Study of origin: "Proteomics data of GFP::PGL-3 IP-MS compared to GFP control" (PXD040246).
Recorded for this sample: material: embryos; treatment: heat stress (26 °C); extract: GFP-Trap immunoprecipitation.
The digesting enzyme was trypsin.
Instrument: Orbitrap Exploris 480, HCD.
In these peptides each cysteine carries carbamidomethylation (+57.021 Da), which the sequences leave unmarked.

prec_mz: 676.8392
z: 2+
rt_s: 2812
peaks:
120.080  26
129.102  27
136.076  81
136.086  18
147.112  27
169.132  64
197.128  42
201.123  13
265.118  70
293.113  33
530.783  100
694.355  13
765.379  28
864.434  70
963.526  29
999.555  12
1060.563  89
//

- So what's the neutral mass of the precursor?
  1351.664 Da, the result of (m/z minus 1.00728) times 2.

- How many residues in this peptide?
  A total of 11 residues.

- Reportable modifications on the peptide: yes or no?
  The answer is no.

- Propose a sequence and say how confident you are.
  YEPVVNEFLDK
ID confidence: firm

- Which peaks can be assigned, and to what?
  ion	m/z
imm(F)	120.08
y1-H2O	129.10
imm(Y)	136.08
y1	147.11
internal PV-CO	169.13
internal PV	197.13
a2	265.12
b2	293.11
y9++	530.78
y6	765.38
y7	864.43
y8	963.53
y9	1060.56